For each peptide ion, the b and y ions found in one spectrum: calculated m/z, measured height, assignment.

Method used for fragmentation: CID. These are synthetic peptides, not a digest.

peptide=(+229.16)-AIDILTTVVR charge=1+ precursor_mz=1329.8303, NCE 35
[414.291, 2%] b2
[529.318, 22%] b3
[575.351, 1%] y5
[642.402, 14%] b4
[688.435, 3%] y6
[755.486, 19%] b5
[801.519, 100%] y7
[856.534, 15%] b6
[916.546, 4%] y8
[957.582, 11%] b7
[1029.630, 1%] y9
[1056.650, 13%] b8
[1155.719, 36%] b9

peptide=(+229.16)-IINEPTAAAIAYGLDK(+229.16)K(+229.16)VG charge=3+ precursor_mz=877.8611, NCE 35
[343.254, 19%] b1
[445.315, 100%] y4^2
[456.338, 17%] b2
[502.829, 5%] y5^2
[532.366, 10%] y3
[559.371, 5%] y6^2
[570.381, 21%] b3
[587.882, 11%] y7^2
[669.413, 16%] y8^2
[699.424, 74%] b4
[704.932, 13%] y9^2
[761.474, 14%] y10^2
[796.477, 10%] b5
[796.992, 8%] y11^2
[832.511, 10%] y12^2
[868.030, 2%] y13^2
[889.624, 30%] y4
[897.524, 5%] b6
[918.553, 3%] y14^2
[967.080, 97%] y15^2
[968.561, 32%] b7
[1004.650, 21%] y5
[1031.601, 14%] y16^2
[1039.599, 14%] b8
[1050.609, 10%] b16^2
[1088.623, 43%] y17^2
[1110.636, 30%] b9
[1117.734, 11%] y6
[1145.165, 70%] y18^2
[1174.756, 48%] y7
[1223.720, 13%] b10
[1229.238, 12%] b17^2
[1294.757, 12%] b11
[1337.819, 30%] y8
[1408.856, 29%] y9
[1457.820, 5%] b12
[1514.842, 2%] b13
[1521.940, 8%] y10
[1592.978, 4%] y11
[1627.926, 2%] b14
[1664.015, 2%] y12
[1742.953, 21%] b15
[1933.152, 1%] y15

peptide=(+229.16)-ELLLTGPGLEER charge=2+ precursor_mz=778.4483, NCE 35
[304.162, 33%] y2
[359.213, 50%] b1
[433.204, 3%] y3
[472.297, 62%] b2
[546.288, 3%] y4
[585.381, 100%] b3
[603.310, 3%] y5
[698.465, 81%] b4
[700.362, 31%] y6
[757.384, 77%] y7
[799.513, 48%] b5
[856.534, 32%] b6
[858.432, 78%] y8
[953.587, 3%] b7
[971.516, 74%] y9
[1010.608, 13%] b8
[1084.600, 52%] y10
[1123.692, 14%] b9
[1197.684, 46%] y11
[1252.735, 39%] b10
[1381.778, 20%] b11

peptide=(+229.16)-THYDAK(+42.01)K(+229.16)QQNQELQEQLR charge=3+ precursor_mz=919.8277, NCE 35
[288.203, 2%] y2
[331.218, 9%] b1
[337.185, 1%] y5^2
[373.687, 1%] b4^2
[416.262, 13%] y3
[468.277, 10%] b2
[522.278, 1%] y8^2
[545.304, 8%] y4
[579.299, 3%] y9^2
[631.340, 8%] b3
[673.363, 37%] y5
[736.917, 28%] b8^2
[746.367, 100%] b4
[786.447, 31%] y6
[800.946, 13%] b9^2
[817.404, 9%] b5
[857.967, 18%] b10^2
[885.987, 14%] y12^2
[971.039, 9%] y13^2
[986.518, 34%] b12^2
[987.510, 30%] b6
[1006.558, 74%] y14^2
[1043.548, 21%] y8
[1064.071, 25%] y15^2
[1107.089, 11%] b14^2
[1145.603, 31%] y16^2
[1157.591, 15%] y9
[1171.611, 28%] b15^2
[1214.133, 41%] y17^2
[1235.640, 11%] b16^2
[1285.650, 23%] y10
[1292.182, 17%] b17^2
[1344.768, 2%] b7
[1413.708, 8%] y11
[1770.966, 1%] y12

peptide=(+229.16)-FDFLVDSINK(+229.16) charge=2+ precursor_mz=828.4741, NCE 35
[376.276, 40%] y1
[377.239, 15%] b1
[490.319, 20%] y2
[492.266, 54%] b2
[509.311, 1%] y7^2
[582.845, 1%] y8^2
[603.403, 9%] y3
[639.334, 47%] b3
[640.358, 13%] y9^2
[690.435, 100%] y4
[752.418, 48%] b4
[805.462, 71%] y5
[851.486, 25%] b5
[904.530, 34%] y6
[966.513, 99%] b6
[1017.614, 20%] y7
[1053.545, 12%] b7
[1164.683, 54%] y8
[1166.630, 9%] b8
[1279.710, 29%] y9
[1280.672, 20%] b9

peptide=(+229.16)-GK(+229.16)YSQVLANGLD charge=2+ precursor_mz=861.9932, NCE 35
[489.230, 2%] y5
[561.340, 35%] b6^2
[602.314, 3%] y6
[617.882, 61%] b7^2
[644.450, 5%] b2
[653.400, 55%] b8^2
[701.383, 1%] y7
[710.422, 72%] b9^2
[738.932, 100%] b10^2
[795.474, 78%] b11^2
[807.513, 5%] b3
[829.441, 2%] y8
[894.545, 3%] b4
[1022.604, 7%] b5
[1121.672, 13%] b6
[1234.756, 11%] b7
[1305.793, 7%] b8
[1476.858, 1%] b10

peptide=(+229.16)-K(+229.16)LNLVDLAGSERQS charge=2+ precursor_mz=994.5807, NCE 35
[390.210, 5%] y3
[587.428, 15%] b1
[606.284, 2%] y5
[627.913, 4%] b7^2
[663.306, 9%] y6
[691.942, 2%] b9^2
[700.512, 6%] b2
[701.370, 2%] y13^2
[734.343, 6%] y7
[735.458, 5%] b10^2
[799.980, 2%] b11^2
[814.555, 12%] b3
[847.427, 98%] y8
[878.030, 25%] b12^2
[927.639, 19%] b4
[942.059, 19%] b13^2
[962.454, 19%] y9
[1026.708, 12%] b5
[1061.522, 4%] y10
[1141.734, 100%] b6
[1174.606, 4%] y11
[1254.819, 6%] b7
[1288.649, 7%] y12
[1325.856, 6%] b8
[1382.877, 3%] b9
[1401.733, 11%] y13
[1469.909, 1%] b10
[1598.952, 5%] b11

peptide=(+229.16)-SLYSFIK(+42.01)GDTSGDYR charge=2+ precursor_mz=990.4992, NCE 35
[317.202, 6%] b1
[338.182, 79%] y2
[430.286, 16%] b2
[435.683, 2%] y8^2
[510.231, 2%] y4
[593.350, 26%] b3
[597.263, 3%] y5
[680.382, 20%] b4
[698.310, 100%] y6
[813.337, 6%] y7
[827.450, 30%] b5
[870.359, 38%] y8
[940.534, 41%] b6
[1040.464, 29%] y9
[1110.640, 49%] b7
[1153.548, 16%] y10
[1167.661, 9%] b8
[1282.688, 77%] b9
[1300.617, 16%] y11
[1383.736, 4%] b10
[1387.649, 26%] y12
[1470.768, 2%] b11
[1527.789, 1%] b12
[1550.712, 18%] y13
[1642.816, 85%] b13
[1663.796, 7%] y14
[1805.880, 4%] b14

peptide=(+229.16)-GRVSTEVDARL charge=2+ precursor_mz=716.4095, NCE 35
[359.240, 60%] y3
[430.245, 5%] b6^2
[443.293, 2%] b2
[474.267, 1%] y4
[537.293, 6%] b8^2
[573.336, 7%] y5
[629.393, 2%] b4
[650.862, 32%] b10^2
[859.484, 8%] b6
[890.458, 1%] y8
[958.552, 2%] b7
[989.526, 2%] y9
[1073.579, 100%] b8
[1144.616, 1%] b9

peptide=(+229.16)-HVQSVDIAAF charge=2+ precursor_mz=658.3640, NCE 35
[237.123, 2%] y2
[308.160, 2%] y3
[390.732, 2%] b5^2
[421.245, 2%] y4
[448.245, 38%] b6^2
[466.298, 2%] b2
[504.787, 36%] b7^2
[536.271, 2%] y5
[540.306, 100%] b8^2
[575.825, 78%] b9^2
[594.356, 3%] b3
[635.340, 4%] y6
[681.388, 1%] b4
[780.457, 7%] b5
[895.484, 7%] b6
[1008.568, 10%] b7
[1079.605, 5%] b8

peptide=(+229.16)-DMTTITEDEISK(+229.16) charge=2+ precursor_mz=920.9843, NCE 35
[345.197, 31%] b1
[376.276, 29%] y1
[463.308, 40%] y2
[475.256, 5%] y6^2
[476.238, 24%] b2
[576.392, 33%] y3
[577.285, 33%] b3
[678.333, 43%] b4
[705.434, 100%] y4
[748.889, 2%] y11^2
[791.417, 57%] b5
[820.461, 43%] y5
[892.465, 40%] b6
[949.504, 21%] y6
[1021.507, 26%] b7
[1050.552, 100%] y7
[1136.534, 95%] b8
[1163.636, 29%] y8
[1264.683, 38%] y9
[1265.577, 50%] b9
[1365.731, 29%] y10
[1378.661, 24%] b10
[1465.693, 14%] b11
[1496.771, 24%] y11

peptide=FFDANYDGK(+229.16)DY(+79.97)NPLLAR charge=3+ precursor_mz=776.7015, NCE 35
[246.156, 4%] y2
[295.144, 5%] b2
[342.214, 2%] y6^2
[359.240, 7%] y3
[410.171, 8%] b3
[463.728, 5%] y7^2
[472.324, 3%] y4
[481.208, 5%] b4
[521.242, 1%] y8^2
[569.377, 18%] y5
[595.251, 6%] b5
[644.314, 6%] b9^2
[683.420, 13%] y6
[699.871, 12%] y9^2
[701.827, 10%] b10^2
[728.382, 71%] y10^2
[758.314, 40%] b6
[785.895, 36%] y11^2
[823.342, 6%] b11^2
[867.427, 59%] y12^2
[873.341, 10%] b7
[880.364, 13%] b12^2
[924.448, 52%] y13^2
[926.450, 12%] y7
[928.890, 7%] b13^2
[930.363, 2%] b8
[959.967, 39%] y14^2
[985.432, 12%] b14^2
[1017.480, 100%] y15^2
[1041.476, 20%] y8
[1077.493, 11%] b16^2
[1091.014, 6%] y16^2
[1287.621, 1%] b9
[1398.734, 3%] y9

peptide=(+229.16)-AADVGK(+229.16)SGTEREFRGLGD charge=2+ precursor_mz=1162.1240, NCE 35
[487.271, 17%] b3
[586.340, 2%] b4
[643.361, 1%] b5
[664.341, 7%] y6
[793.384, 2%] y7
[830.457, 3%] b12^2
[840.947, 2%] y13^2
[869.458, 3%] y14^2
[903.991, 2%] b13^2
[918.992, 62%] y15^2
[949.485, 5%] y8
[976.505, 3%] y16^2
[982.042, 9%] b14^2
[1000.619, 5%] b6
[1010.552, 2%] b15^2
[1012.024, 2%] y17^2
[1067.094, 5%] b16^2
[1078.528, 2%] y9
[1087.651, 11%] b7
[1095.605, 100%] b17^2
[1144.673, 23%] b8
[1236.597, 1%] y11
[1245.720, 1%] b9
[1374.763, 10%] b10
[1530.864, 3%] b11
[1659.907, 8%] b12
[1836.977, 6%] y15